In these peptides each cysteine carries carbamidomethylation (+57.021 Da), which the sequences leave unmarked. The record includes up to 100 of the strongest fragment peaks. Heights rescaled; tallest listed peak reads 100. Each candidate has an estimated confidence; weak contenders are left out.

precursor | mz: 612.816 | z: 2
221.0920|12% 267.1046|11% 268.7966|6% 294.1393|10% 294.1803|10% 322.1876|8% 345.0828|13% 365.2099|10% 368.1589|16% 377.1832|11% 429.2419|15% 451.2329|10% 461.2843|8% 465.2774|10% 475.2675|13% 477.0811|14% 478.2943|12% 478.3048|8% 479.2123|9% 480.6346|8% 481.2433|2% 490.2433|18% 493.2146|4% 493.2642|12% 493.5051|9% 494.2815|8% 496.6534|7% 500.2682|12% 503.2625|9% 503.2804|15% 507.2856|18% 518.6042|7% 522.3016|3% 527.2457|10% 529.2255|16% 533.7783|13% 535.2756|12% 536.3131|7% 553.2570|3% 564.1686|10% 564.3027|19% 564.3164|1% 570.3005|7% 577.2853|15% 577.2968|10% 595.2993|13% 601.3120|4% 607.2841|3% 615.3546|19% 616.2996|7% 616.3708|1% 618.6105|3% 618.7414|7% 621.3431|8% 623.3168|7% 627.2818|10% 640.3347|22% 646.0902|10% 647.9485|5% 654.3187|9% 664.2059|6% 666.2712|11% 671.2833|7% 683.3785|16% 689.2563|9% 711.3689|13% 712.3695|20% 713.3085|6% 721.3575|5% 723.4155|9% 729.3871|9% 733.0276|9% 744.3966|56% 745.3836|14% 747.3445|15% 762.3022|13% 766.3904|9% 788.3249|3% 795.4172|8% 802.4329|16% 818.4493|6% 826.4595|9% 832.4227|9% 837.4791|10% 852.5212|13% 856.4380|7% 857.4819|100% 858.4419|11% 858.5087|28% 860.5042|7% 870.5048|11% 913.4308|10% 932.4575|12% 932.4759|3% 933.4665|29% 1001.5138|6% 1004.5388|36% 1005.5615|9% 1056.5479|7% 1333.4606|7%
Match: GYFLEHLAFK (99%)
Modifications: none
Formula: C61H85N13O14
Monoisotopic mass: 1223.6339 Da
Explained intensity: 26%
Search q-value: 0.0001
Measured neutral mass: 1223.617 Da
Stretches of unproven order: G1-Y2, L7-A8, F9-K10
Interpreted peaks: b2+ 221.0920; y2+ 294.1803; internal-HLA 322.1876; b3+ 368.1589; y7++ 429.2419; y4-NH3+ 461.2843; y4+ 478.3048; b4+ 481.2433; y5+ 615.3546; y6+ 744.3966; b6+ 747.3445; y7+ 857.4819; y8+ 1004.5388

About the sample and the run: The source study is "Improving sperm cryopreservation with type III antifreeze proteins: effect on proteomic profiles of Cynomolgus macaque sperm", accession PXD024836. Sample conditions: organism: Macaca fascicularis; material: sperm. The digestion used trypsin. Which instrument? timsTOF Pro.